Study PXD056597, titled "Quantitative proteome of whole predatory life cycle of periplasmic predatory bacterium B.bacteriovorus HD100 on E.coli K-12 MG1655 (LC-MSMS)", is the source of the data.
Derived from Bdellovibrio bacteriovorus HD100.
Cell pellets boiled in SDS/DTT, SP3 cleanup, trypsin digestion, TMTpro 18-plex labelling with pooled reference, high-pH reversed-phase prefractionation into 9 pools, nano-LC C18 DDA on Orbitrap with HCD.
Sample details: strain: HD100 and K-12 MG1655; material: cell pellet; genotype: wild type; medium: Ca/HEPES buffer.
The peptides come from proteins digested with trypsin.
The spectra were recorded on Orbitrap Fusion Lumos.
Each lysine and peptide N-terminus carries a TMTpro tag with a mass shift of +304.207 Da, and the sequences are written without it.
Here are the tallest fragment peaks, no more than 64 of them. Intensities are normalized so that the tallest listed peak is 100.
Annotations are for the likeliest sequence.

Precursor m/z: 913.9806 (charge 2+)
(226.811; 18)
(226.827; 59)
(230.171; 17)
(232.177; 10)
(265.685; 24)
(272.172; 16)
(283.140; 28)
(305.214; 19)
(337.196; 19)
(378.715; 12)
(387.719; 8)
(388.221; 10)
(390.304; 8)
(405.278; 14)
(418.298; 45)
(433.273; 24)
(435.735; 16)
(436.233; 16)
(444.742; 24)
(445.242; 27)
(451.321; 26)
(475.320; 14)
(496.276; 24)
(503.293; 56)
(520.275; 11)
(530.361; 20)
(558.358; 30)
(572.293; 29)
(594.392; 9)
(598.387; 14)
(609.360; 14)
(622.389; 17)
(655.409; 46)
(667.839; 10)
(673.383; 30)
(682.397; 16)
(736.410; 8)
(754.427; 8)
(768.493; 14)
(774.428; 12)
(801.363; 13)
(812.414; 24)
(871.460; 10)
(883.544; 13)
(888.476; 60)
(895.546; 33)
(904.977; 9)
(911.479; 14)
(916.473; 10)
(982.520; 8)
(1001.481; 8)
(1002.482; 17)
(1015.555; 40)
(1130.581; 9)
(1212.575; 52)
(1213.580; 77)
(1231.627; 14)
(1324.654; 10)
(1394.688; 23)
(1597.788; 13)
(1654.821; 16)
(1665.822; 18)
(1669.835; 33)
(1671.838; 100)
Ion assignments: 305.21 (intact tag), 405.28 (a1), 433.27 (b1), 503.29 (y4), 812.41 (b4), 904.98 (precursor-H2O 2+), 911.48 (b5), 982.52 (b6), 1015.56 (y9), 1130.58 (y10), 1231.63 (y11), 1394.69 (y12)
Possible identities: {"QYTDVANLDQISR": "near certain, 99%"}
Formula: C72[13C]7H128N20[15N]2O27 | Error: -1.6 ppm | Bonds covered: 7 of 12 | Protein: Bdellovibrio beta-sandwich domain-containing protein (Bd1044, Q6MP24) | Position in protein: 57-69 | Taxon: Bdellovibrio bacteriovorus | Observed mass: 1825.947 Da | Order not shown by the fragments: N7-D9, Q10-R13